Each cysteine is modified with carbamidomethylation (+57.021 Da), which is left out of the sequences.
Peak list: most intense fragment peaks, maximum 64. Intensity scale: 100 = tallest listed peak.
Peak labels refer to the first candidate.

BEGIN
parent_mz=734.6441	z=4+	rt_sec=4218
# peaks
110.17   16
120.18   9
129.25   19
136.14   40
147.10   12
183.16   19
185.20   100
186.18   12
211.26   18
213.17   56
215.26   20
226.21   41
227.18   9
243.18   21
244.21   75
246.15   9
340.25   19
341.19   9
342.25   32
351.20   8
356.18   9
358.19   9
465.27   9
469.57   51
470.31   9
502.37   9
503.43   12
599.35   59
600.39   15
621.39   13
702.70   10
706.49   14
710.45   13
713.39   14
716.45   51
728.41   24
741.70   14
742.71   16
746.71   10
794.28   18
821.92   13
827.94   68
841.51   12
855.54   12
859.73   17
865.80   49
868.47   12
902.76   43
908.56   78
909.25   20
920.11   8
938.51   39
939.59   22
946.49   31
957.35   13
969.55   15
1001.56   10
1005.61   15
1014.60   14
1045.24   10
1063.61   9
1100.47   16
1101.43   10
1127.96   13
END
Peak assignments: 185.20 = a2, 908.56 = y23³⁺, 244.21 = y2, 827.94 = y21³⁺, 213.17 = b2, 469.57 = y4, 865.80 = y22³⁺, 226.21 = y2-H2O, 136.14 = immonium Y, 342.25 = b3, 946.49 = y24³⁺, 794.28 = y20³⁺, 110.17 = immonium H, 1005.61 = y8, 713.39 = y6-H2O, 710.45 = b7, 621.39 = y10²⁺, 147.10 = y1, 855.54 = y14²⁺ or b22³⁺, 868.47 = y7, 503.43 = y8²⁺, 1001.56 = y16²⁺, 1045.24 = y17²⁺, 920.11 = y15²⁺
Peptide: VLEITGPHSYEQVLQHVHHYVPKPK
Est. probability: 99%
Monoisotopic mass: 2934.5504 Da; Precursor error: -1.1 ppm; Intensity explained: 53%; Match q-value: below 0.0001; Precursor neutral mass: 2934.547 Da

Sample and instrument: Recorded for this sample: organism: Salmonella enterica serovar Typhimurium; material: cells; medium: M9CA medium with glucose. Protein cleavage by trypsin. Note that the instrument was Orbitrap Fusion Lumos. Low-resolution MS/MS; allow 0.5 m/z on fragment masses.